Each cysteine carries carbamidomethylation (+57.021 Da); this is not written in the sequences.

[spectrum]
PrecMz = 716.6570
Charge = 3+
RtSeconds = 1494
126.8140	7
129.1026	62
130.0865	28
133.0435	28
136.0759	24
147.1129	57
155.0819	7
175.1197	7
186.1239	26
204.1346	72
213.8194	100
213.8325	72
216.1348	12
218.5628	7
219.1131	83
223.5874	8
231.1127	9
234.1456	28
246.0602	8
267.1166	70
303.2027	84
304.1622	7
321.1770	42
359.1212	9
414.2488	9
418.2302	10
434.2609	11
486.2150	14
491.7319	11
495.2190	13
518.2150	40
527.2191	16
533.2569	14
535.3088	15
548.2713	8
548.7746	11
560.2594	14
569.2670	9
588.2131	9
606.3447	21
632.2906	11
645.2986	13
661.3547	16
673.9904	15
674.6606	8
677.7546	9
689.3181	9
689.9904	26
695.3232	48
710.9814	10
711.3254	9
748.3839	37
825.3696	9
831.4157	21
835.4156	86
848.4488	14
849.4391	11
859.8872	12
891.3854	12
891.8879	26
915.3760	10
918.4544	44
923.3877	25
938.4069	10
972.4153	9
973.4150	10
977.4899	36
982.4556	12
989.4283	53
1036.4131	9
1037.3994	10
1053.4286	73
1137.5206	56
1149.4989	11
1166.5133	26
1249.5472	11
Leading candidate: QFRTEM(+15.99)EDLM(+15.99)SSKDDVGK
Posterior probability: 99%
Mods: oxidation on M6 and oxidation on M10
Elemental formula: C87H142N24O35S2
Calculated mass: 2146.9511 Da
Precursor mass error: -0.9 ppm
Intensity explained: 49%
Backbone bonds with an ion: 11 of 17
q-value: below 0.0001
Source protein: Myosin-9 (MYH9, P35579)
Neutral mass: 2146.949 Da
Order taken from the database: Q1-E7
Interpreted peaks: 129.10 y1-H2O, 130.09 y1-NH3, 147.11 y1, 186.12 y2-H2O, 204.13 y2, 303.20 y3, 418.23 y4, 491.73 y9++, 518.22 b8-H2O++, 527.22 b8++, 533.26 y5, 548.27 y10++, 548.77 y10++ isotope, 645.30 b5-NH3, 661.35 y6, 695.32 prec-CH4SO+++, 710.98 prec-NH3+++, 748.38 y7, 835.42 y8, 918.45 y9-CH4SO, 923.39 b15++, 938.41 b7, 982.46 y9, 989.43 b8-CH4SO, 1036.41 b8-NH3, 1053.43 b8, 1149.50 b9-NH3, 1166.51 b9, 1249.55 b10-CH4SO

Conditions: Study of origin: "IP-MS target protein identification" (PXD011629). Sample details: material: SDS-PAGE gel band of immunoprecipitate; treatment: immunoprecipitation with monoclonal antibody; extract: antibody pull-down, in-gel digest. The proteins had been digested by trypsin. Fragmentation: HCD.